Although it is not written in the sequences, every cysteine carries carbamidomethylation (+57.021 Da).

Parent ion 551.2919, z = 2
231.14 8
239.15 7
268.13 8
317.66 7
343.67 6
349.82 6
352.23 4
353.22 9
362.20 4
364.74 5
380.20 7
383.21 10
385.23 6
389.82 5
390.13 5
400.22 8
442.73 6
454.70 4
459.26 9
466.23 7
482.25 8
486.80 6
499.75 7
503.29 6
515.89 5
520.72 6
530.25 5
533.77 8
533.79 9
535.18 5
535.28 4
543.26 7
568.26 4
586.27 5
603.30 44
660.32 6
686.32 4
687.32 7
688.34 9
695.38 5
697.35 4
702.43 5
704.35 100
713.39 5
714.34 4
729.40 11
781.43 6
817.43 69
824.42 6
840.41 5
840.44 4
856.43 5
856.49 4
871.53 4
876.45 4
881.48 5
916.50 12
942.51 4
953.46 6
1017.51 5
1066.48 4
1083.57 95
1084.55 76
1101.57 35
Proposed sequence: QGVITGYHAR (confidence 99%)
Modifications: none; Elemental formula: C48H76N16O14; Monoisotopic mass: 1100.5727 Da; Mass error: -3.1 ppm; Matched intensity: 39%; Protein: AsnC-family transcriptional regulator (CCNA_02981, A0A0H3CB46); Organism: Caulobacter vibrioides; Residues whose order the peaks leave open: Q1-G2, G6-H8, A9-R10
Fragment ions: 268.13 b3-NH3 | 343.67 y6-H2O++ | 400.22 y7-H2O++ | 586.27 y5-NH3 | 603.30 y5 | 687.32 y6-NH3 | 704.35 y6 | 817.43 y7 | 856.43 b8 | 916.50 y8 | 1101.57 p

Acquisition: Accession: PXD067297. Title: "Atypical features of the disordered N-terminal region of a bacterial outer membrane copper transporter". Derived from Caulobacter vibrioides NA1000. Experimental condition: strain: NA1000; medium: PYE. Proteins were subjected to digestion with trypsin. Note that the instrument was timsTOF Pro.